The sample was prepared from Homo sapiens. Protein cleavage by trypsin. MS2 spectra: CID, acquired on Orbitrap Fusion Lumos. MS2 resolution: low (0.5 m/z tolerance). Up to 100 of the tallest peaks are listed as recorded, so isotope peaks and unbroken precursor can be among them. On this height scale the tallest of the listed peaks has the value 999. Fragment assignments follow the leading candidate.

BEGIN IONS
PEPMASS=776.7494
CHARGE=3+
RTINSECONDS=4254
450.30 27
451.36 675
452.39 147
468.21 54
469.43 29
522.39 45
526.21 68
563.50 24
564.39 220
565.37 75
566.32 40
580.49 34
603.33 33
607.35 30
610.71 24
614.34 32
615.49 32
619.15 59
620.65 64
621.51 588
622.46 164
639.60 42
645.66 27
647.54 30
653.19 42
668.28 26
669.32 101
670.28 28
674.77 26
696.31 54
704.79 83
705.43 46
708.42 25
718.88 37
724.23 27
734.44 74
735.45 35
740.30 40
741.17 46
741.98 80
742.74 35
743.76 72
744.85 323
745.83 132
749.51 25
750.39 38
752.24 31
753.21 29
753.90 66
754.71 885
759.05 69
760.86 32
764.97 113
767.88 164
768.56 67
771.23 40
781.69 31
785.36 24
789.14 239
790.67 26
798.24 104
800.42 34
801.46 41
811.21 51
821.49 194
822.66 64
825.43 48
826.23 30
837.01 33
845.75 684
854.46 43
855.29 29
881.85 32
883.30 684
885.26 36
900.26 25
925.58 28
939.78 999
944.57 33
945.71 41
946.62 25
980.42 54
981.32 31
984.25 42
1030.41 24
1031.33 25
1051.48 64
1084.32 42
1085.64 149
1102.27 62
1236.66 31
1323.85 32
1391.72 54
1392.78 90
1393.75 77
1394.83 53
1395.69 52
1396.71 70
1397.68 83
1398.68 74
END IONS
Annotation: [(451.36, "y1"), (564.39, "y2"), (621.51, "y3"), (734.44, "y4"), (821.49, "y5"), (980.42, "b6"), (1051.48, "b7"), (1236.66, "b9"), (704.79, "b11++"), (754.71, "b12++"), (798.24, "b13++"), (883.30, "b15++"), (939.78, "b16++"), (789.14, "b13-H2O++"), (452.39, "y1 M+1"), (565.37, "y2 M+1"), (622.46, "y3 M+1"), (735.45, "y4 M+1"), (822.66, "y5 M+1"), (981.32, "b6 M+1")]
Likeliest peptide: (tmtpro)-TVDC(cam)AEAGQGDVSIGIK(tmtpro), near certain
Modified residues: a TMTpro tag on the N-terminus, carbamidomethylation on C4 and a TMTpro tag on K17
Molecular formula: C86[13C]14H168N22[15N]4O34S
Calculated mass: 2327.2288 Da
Intensity explained: 53%
Bonds covered: 9 of 16
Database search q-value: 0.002
From protein: Filamin-A (FLNA, P21333)
Protein positions: 793-809
Species: Homo sapiens
Observed mass: 2327.226 Da